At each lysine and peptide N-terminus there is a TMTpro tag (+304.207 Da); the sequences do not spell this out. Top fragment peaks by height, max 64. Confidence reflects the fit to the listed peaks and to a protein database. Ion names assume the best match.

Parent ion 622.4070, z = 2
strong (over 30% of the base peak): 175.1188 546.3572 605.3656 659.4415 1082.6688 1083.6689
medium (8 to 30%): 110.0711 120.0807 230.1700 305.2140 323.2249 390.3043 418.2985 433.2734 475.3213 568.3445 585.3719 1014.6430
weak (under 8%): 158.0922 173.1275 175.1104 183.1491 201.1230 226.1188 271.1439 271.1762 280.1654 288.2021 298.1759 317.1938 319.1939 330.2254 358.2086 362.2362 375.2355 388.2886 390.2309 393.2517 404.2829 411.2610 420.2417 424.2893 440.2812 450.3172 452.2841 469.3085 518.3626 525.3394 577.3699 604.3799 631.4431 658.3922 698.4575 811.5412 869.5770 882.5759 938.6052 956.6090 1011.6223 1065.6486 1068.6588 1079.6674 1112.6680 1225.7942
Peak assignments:
* 175.1188 = y(1) +R
* 288.2021 = y(2) +L
* 375.2355 = y(3) +S
* 585.3719 = y(5) +PL
* 698.4575 = y(6) +L
* 811.5412 = y(7) +L
* 882.5759 = y(8) +A
* 362.2362 = b(1) +G
* 433.2734 = b(2) +A
* 546.3572 = b(3) +L
* 659.4415 = b(4) +L
* 869.5770 = b(6) +PL
* 956.6090 = b(7) +S
* 158.0922 = y(1)-NH3
* 271.1762 = y(2)-NH3
* 358.2086 = y(3)-NH3
* 568.3445 = y(5)-NH3
* 938.6052 = b(7)-H2O
* 518.3626 = a(3)
* 631.4431 = a(4)
* 280.1654 = PLS-H2O internal
* 298.1759 = PLS internal
* 411.2610 = LPLS internal
* 305.2140 = whole tag
Hits:
  GALLPLSLR, 99%
Molecular formula: C51[13C]7H103N13[15N]2O14; Monoisotopic mass: 1242.7984 Da; Protein match: Exocyst complex component 2 (Exoc2, Q9D4H1); Species: Mus musculus; Order not shown by the fragments: P5-L6

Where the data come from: Sample: Mus musculus. Conditions of this sample: strain: C57BL/6J; genotype: wild type; mixed in run: ages 6, 15, 24 and 30 months. Proteolytic enzyme: trypsin. The data come from Orbitrap Fusion Lumos.